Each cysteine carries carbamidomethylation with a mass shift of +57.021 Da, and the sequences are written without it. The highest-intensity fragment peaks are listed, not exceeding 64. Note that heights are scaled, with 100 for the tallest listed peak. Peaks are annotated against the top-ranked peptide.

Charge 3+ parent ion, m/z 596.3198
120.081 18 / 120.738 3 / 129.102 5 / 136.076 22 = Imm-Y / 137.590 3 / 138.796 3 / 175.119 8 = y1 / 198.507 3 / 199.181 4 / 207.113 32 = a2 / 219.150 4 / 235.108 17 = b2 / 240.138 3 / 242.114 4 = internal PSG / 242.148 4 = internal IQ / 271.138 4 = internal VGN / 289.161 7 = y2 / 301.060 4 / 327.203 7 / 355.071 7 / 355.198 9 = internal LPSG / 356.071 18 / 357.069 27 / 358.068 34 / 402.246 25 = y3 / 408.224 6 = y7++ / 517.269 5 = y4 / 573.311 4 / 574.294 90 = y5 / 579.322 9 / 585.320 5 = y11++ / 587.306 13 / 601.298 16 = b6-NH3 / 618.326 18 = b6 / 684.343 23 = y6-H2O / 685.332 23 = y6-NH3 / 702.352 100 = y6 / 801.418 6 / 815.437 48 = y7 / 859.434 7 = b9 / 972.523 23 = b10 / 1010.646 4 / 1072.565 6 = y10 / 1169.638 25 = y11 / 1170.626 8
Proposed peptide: AYVGNLPSGIIQGDINR
Est. probability: 99%
Mods: none; Elemental formula: C78H127N23O25; Share of listed intensity explained: 74%; Bonds covered: 11 of 16; Neutral mass: 1785.938 Da; Order not shown by the fragments: A1-Y2, V3-L6, S8-G9

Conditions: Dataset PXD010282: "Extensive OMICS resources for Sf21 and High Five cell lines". The study covers Spodoptera frugiperda and Trichoplusia ni. Sample conditions: strain: High Five; material: cells; extract: tryptic peptides, high pH reversed-phase prefractionated; method: MaxQuant Andromeda peak list, HCD FTMS. Proteolysis: trypsin. The peak lists were processed by MaxQuant, which moves fragments of known charge to their 1+ m/z.